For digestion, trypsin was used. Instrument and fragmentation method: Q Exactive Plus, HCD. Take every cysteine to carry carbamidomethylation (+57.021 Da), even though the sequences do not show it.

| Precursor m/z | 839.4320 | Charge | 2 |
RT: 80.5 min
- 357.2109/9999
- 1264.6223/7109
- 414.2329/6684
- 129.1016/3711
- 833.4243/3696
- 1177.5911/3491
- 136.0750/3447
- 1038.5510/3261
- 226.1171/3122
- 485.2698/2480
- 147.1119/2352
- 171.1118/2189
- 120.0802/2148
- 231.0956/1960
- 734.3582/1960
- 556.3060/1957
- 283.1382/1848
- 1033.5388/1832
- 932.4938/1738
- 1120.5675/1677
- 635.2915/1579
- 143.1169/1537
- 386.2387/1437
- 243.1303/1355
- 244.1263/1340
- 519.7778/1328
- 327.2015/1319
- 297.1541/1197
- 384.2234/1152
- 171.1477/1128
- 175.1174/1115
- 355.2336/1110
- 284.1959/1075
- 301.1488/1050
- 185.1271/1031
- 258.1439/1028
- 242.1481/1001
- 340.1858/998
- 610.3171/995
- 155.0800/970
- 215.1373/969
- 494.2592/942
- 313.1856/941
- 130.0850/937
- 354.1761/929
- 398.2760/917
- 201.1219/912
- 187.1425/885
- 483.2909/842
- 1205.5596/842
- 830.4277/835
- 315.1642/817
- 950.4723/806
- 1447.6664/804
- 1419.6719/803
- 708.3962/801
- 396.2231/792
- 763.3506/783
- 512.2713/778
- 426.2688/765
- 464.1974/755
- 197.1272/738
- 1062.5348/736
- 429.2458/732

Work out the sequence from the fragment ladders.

The precursor ion (m/z 839.4320, charge 2+) has a neutral mass of 1676.849 Da.

y series, read from the C-terminus, starting from water plus a proton (19.018):
y1 175.1174: +156.0996 = R
y(n) 635.2915: +460.1741 = a gap, not read here
y(n) 734.3582: +99.0667 = V
y(n) 833.4243: +99.0661 = V
y(n) 932.4938: +99.0695 = V
y(n) 1033.5388: +101.0450 = T
y(n) 1120.5675: +87.0287 = S
y(n) 1177.5911: +57.0236 = G
y(n) 1264.6223: +87.0312 = S
What remains between the final y ion and the whole peptide (MH+)? 413.23 = a gap, not read here

b ladder as read from the N-terminus, with a proton (1.007) as the base:
b2 171.1118: +170.1045 = tentatively A + V, or G + L/I, order unknown
b3 258.1439: +87.0321 = S
b4 315.1642: +57.0203 = G
b5 414.2329: +99.0687 = V

Partial sequence: <170.1045>SGVSGSTVVV<460.1741>R.

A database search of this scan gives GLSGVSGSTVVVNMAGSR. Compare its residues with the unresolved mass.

170.1045: GL, 170.106 by calculation
460.1741: NMAGS, 460.174 by calculation
Total: 1676.852 Da calculated, 1676.849 Da from the precursor.

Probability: 0.99
Assignments:
143.1169: a2
171.1118: b2
175.1174: y1
226.1171: internal-SGV-H2O
244.1263: internal-SGV
258.1439: b3
297.1541: b4-H2O
301.1488: internal-GVSG
313.1856: internal-VVN
315.1642: b4
357.2109: internal-LSGV
386.2387: a5
396.2231: b5-H2O
414.2329: b5
635.2915: y6
734.3582: y7
830.4277: p-H2O(2+)
833.4243: y8
932.4938: y9
1033.5388: y10
1120.5675: y11
1177.5911: y12
1264.6223: y13